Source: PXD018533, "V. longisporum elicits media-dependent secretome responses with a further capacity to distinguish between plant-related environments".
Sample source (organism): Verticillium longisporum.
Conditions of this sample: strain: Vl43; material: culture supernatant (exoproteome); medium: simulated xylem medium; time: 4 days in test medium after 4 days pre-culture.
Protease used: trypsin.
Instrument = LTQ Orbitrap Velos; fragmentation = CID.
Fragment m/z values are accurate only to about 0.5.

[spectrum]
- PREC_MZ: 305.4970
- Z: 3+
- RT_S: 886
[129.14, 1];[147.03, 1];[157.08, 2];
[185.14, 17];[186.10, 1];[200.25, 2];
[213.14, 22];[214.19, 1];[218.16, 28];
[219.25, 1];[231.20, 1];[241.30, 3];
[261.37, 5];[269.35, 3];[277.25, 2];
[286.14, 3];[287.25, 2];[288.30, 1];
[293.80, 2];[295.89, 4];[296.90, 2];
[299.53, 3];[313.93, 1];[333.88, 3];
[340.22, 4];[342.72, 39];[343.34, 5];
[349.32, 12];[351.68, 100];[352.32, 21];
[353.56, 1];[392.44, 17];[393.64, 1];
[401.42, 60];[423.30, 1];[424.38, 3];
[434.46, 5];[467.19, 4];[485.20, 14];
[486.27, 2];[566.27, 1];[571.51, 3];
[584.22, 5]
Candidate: IVMHTDAK (very high, 99%)
PTMs: none | Molecular formula: C39H67N11O12S | Precursor mass error: +0.0 ppm | Share of listed intensity explained: 76% | Bond coverage: 5 of 7 | Measured neutral mass: 913.469 Da
Fragment assignments:
m/z 218.16: y2
m/z 434.46: y4
m/z 571.51: y5
m/z 286.14: y5 2+
m/z 351.68: y6 2+
m/z 401.42: y7 2+
m/z 213.14: b2
m/z 241.30: b4 2+
m/z 349.32: b6 2+
m/z 200.25: y2-H2O
m/z 342.72: y6-H2O 2+
m/z 392.44: y7-H2O 2+
m/z 185.14: a2